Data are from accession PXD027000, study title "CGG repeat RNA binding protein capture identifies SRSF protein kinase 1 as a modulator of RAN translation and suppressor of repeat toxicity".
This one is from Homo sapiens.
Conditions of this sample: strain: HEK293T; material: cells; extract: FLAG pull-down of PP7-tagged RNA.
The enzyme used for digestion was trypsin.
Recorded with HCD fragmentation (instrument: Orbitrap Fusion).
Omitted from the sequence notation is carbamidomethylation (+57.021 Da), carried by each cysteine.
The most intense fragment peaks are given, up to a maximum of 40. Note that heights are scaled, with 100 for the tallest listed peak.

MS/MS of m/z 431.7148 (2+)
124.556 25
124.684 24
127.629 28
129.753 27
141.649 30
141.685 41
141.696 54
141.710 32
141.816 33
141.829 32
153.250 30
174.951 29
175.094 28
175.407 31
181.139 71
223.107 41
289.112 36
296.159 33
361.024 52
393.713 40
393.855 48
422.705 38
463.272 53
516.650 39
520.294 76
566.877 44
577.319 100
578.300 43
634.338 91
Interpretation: GGGGGGGGGAPR(+6) 0.90
Error: +0.2 ppm | Explained intensity: 34% | Taxon: Homo sapiens | Neutral mass: 861.415 Da
Fragment annotation:
* 181.139 = y1+
* 422.705 = parent-H2O++
* 463.272 = y5+
* 520.294 = y6+
* 577.319 = y7+
* 634.338 = y8+